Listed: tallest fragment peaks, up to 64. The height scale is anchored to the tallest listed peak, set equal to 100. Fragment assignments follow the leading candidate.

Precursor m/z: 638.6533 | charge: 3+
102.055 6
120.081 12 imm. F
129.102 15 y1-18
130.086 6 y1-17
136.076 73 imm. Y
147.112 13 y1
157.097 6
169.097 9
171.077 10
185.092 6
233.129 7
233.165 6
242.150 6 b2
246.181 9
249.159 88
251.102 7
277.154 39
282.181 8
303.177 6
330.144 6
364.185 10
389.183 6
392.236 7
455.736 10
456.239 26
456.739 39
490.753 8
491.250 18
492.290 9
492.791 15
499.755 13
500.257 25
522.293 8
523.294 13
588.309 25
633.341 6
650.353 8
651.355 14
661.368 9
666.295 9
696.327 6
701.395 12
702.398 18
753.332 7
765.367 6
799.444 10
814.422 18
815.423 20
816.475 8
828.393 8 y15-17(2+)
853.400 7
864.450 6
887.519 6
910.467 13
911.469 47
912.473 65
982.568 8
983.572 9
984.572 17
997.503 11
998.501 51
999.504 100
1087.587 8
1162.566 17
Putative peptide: LQQADFYGSQALKDAMK - 55%
Likely also present: LYSPYQFEVK, 2+, precursor 637.32. Ions: 246.181 = y2; 277.154 = b2; 364.185 = b3; 522.293 = y4; 650.353 = y5; 910.467 = y7; 997.503 = y8

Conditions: Sample: Akkermansia muciniphila ATCC BAA-835. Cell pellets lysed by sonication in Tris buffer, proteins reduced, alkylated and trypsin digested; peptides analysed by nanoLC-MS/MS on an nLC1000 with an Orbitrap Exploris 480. Sample details: strain: MucT (ATCC BAA-835); material: cells; medium: basal medium; treatment: vehicle control; time: 21 h. Peptides were produced with trypsin as the protease. Mass spectrometer Orbitrap Exploris 480, fragmentation HCD.